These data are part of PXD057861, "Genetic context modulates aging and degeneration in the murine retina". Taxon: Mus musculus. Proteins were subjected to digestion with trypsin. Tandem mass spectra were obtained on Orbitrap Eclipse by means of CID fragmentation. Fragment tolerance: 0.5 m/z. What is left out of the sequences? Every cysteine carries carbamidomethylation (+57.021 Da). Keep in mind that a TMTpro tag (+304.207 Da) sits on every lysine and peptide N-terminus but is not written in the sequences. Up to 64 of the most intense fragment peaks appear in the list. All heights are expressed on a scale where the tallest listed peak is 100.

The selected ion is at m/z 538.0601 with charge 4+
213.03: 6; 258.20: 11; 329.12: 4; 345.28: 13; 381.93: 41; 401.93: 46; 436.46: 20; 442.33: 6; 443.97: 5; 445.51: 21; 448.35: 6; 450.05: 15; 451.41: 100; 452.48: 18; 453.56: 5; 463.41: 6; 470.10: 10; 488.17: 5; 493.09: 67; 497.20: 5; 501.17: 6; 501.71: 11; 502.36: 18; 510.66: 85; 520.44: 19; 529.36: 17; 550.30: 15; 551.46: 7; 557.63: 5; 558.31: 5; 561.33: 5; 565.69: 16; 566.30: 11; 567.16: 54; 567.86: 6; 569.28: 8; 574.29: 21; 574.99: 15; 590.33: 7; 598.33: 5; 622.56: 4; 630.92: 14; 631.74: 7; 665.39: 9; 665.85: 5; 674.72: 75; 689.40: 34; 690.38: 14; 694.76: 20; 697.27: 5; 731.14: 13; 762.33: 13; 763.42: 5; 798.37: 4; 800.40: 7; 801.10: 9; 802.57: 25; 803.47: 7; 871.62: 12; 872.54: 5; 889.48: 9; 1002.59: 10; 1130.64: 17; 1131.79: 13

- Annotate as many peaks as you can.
  451.41 [y1 +K] | 550.30 [y2 +V] | 665.39 [y3 +D] | 762.33 [y4 +P] | 381.93 [y4++] | 510.66 [y6++ +PC] | 574.29 [y7++ +Q] | 630.92 [y8++ +I] | 674.72 [y9++ +S] | 731.14 [y10++ +I] | 590.33 [b3 +LGD] | 689.40 [b4 +V] | 345.28 [b4++] | 802.57 [b5 +I] | 401.93 [b5++] | 889.48 [b6 +S] | 1002.59 [b7 +I] | 501.71 [b7++] | 1130.64 [b8 +Q] | 694.76 [b10++ +PC] | 800.40 [b12++ +PD] | 871.62 [b6-H2O] | 493.09 [b7-H2O++] | 452.48 [y1 isotope] | 551.46 [y2 isotope] | 690.38 [b4 isotope] | 763.42 [y4 isotope] | 803.47 [b5 isotope] | 872.54 [b6-H2O isotope] | 1131.79 [b8 isotope]

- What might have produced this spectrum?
  LGDVISIQPCPDVK (prob. 99%)